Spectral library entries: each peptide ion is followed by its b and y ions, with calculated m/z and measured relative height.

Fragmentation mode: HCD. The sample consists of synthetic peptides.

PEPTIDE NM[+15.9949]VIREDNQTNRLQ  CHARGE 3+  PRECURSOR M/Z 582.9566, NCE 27
147.08   70 [y1]
262.09   470 [b2]
315.67   10 [b5^2]
316.18   10 [y5^2]
361.15   120 [b3]
380.21   20 [y6^2]
416.26   20 [y3]
437.71   40 [b7^2]
474.24   30 [b4]
494.73   50 [b8^2]
530.30   160 [y4]
558.76   40 [b9^2]
559.27   20 [y9^2]
609.28   10 [b10^2]
631.35   310 [y5]
637.32   180 [y10^2]
693.86   450 [y11^2]
743.39   999 [y12^2]
759.41   70 [y6]
800.90   50 [b13^2]
816.91   50 [y13^2]
873.45   50 [y7]
988.45   30 [b8]
1117.52   10 [y9]

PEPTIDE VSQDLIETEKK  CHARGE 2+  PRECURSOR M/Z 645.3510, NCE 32
147.11   180 [y1]
187.11   270 [b2]
275.21   380 [y2]
315.17   40 [b3]
374.22   10 [y6^2]
404.25   90 [y3]
430.19   240 [b4]
430.76   40 [y7^2]
488.27   30 [y8^2]
505.30   430 [y4]
552.30   200 [y9^2]
572.30   30 [b10^2]
595.82   759 [y10^2]
634.34   719 [y5]
747.42   809 [y6]
860.51   569 [y7]
975.54   999 [y8]
1103.59   310 [y9]
1190.63   370 [y10]

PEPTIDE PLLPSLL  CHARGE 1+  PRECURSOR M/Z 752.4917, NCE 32
211.14   749 [b2]
245.19   200 [y2]
324.23   280 [b3]
332.22   60 [y3]
421.28   50 [b4]
429.27   999 [y4]
508.31   60 [b5]
542.35   160 [y5]
621.40   50 [b6]

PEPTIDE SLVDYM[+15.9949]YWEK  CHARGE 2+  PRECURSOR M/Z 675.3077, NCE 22
147.11   90 [y1]
201.12   909 [b2]
276.16   100 [y2]
300.19   310 [b3]
415.22   120 [b4]
462.23   90 [y3]
468.20   30 [y6^2]
575.25   769 [y8^2]
578.28   40 [b5]
625.30   100 [y4]
631.79   40 [y9^2]
725.32   40 [b6]
772.33   140 [y5]
888.38   30 [b7]
935.40   290 [y6]
1050.42   999 [y7]
1074.46   30 [b8]
1149.49   869 [y8]
1203.50   50 [b9]

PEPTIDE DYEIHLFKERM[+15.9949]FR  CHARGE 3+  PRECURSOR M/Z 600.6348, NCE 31
279.10   509 [b2]
408.14   470 [b3]
441.73   20 [y6^2]
515.27   80 [y7^2]
521.22   80 [b4]
571.81   150 [y8^2]
640.34   709 [y9^2]
696.88   739 [y10^2]
761.40   999 [y11^2]
842.94   20 [y12^2]